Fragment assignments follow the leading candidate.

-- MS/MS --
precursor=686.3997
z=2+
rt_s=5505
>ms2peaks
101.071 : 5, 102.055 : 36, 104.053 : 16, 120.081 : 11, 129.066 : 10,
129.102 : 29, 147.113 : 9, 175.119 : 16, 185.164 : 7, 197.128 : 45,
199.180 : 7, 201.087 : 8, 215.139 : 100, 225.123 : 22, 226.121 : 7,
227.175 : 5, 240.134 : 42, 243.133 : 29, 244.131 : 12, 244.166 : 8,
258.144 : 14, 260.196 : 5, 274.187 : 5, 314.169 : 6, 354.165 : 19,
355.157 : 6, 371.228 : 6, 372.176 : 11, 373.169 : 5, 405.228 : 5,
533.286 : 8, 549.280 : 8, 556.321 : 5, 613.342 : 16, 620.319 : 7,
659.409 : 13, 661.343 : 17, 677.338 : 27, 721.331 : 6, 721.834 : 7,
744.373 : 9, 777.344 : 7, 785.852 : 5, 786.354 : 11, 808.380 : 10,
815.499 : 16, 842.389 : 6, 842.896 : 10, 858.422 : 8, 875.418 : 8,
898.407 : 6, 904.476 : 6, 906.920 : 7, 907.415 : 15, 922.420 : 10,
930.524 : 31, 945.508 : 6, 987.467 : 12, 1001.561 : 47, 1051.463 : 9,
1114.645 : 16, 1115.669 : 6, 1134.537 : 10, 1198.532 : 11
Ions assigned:
ion	m/z
Imm-Q	101.071
y1-H2O	129.102
y1	147.113
b3-H2O	240.134
b3	258.144
y2	260.196
b4	371.228
y6	659.409
y8	815.499
y9	930.524
y10	1001.561
y11	1114.645
Leading candidate: GTVIADGVSQALLK
Match confidence: high
PTMs: none; Elemental formula: C60H106N16O20; Error: +5.8 ppm; Backbone bonds with an ion: 7 of 13; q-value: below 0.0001; Measured neutral mass: 1370.785 Da; Order taken from the database: G1-V3, G7-V8, S9-L12
Probably co-isolated: EIELEDKFENMGAQM[Oxidation]VR (3+), giving y1 175.119, b2 243.133, y2 274.187, b3 372.176, y4 549.280, y5 620.319, y6 677.338, y7 808.380, y8 922.420, y9 1051.463, y10 1198.532

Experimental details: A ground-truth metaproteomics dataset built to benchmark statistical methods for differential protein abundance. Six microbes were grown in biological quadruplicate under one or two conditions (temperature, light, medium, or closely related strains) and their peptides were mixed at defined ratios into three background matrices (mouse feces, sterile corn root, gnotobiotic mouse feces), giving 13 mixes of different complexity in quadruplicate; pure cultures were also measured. Digestion protease: trypsin. Data were collected with HCD fragmentation on Orbitrap Exploris 480.